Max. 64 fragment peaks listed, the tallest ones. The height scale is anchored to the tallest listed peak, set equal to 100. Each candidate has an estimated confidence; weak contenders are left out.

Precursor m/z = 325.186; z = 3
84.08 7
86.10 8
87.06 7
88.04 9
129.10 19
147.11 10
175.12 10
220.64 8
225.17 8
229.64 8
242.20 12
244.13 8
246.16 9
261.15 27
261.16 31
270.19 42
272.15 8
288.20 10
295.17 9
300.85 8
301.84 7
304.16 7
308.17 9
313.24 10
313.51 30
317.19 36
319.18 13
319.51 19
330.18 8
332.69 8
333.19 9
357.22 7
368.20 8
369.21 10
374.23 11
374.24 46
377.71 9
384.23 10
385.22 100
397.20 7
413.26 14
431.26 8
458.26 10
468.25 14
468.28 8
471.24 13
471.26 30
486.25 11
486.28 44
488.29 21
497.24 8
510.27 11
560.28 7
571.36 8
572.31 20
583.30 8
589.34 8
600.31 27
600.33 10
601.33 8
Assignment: RIDTNLNK (fairly high, 95%)
Mods: none | Chemical formula: C40H72N14O14 | Bonds covered: 6 of 7 | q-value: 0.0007 | Observed mass: 972.536 Da | Stretches of unproven order: R1-I2
Peak annotations: imm. L/I 86.10, imm. D 88.04, y1 147.11, a2 242.20, y2-NH3 244.13, y2 261.16, b2 270.19, y5^2 295.17, p-H2O^3 319.18, p-NH3^3 319.51, a3 357.22, b3-NH3 368.20, y3 374.24, b3 385.22, b4-H2O 468.25, y4-NH3 471.26, b4 486.28, y4 488.29, y5-NH3 572.31, b5-NH3 583.30, y5 589.34, b5 600.31

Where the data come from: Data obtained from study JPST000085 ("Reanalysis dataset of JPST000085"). organism=Homo sapiens. Deep single-shot proteome profiling of a human induced pluripotent stem cell line using a two-meter monolithic silica C18 capillary column without prefractionation. There are no experimental groups; runs appear to be repeated analyses of three samples. Sample conditions: strain: 585A1 induced pluripotent stem cell line; material: cells. The protease used was trypsin. Spectra from TripleTOF 5600.